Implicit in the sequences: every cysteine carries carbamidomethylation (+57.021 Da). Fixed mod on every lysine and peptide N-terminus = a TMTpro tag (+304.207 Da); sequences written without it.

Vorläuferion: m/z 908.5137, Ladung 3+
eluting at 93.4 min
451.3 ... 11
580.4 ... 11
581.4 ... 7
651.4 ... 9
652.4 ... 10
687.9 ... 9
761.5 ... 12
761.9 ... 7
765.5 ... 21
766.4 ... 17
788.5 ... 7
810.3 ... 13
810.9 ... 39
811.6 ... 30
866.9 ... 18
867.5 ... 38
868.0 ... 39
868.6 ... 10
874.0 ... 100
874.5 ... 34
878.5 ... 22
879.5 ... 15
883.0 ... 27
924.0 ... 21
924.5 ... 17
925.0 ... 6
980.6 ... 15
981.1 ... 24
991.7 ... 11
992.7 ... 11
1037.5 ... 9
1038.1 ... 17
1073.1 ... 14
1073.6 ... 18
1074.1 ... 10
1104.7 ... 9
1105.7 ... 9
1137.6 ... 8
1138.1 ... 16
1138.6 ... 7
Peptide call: IYAPHVDTGDFVIIINAEK - high
Chemical formula: C114[13C]14H201N25[15N]4O35; Precursor error: +0.1 ppm; Bonds covered: 10 of 18; Source protein: Large ribosomal subunit protein uL13 (rplM, A0A291QEI3); Position in protein: 43-61; Protein's organism: Streptomyces formicae; Measured neutral mass: 2722.519 Da; Termini: one end was not made by the enzyme
Ions assigned: 451.3 y1 | 580.4 y2 | 651.4 y3 | 765.5 y4 | 878.5 y5 | 991.7 y6 | 1104.7 y7 | 761.9 y11²⁺ | 581.4 b2 | 652.4 b3 | 810.9 b12²⁺ | 866.9 b13²⁺ | 924.0 b14²⁺ | 1037.5 b16²⁺ | 879.5 y5 M+1

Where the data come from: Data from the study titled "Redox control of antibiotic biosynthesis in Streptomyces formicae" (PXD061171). The sample was sourced from Streptomyces formicae. Sample details: material: whole-cell biomass; medium: SFM agar; time: 5 days growth. The digesting enzyme was trypsin. Mass spectrometer: Orbitrap Eclipse. Fragmentation method: CID. Fragment tolerance: 0.5 m/z.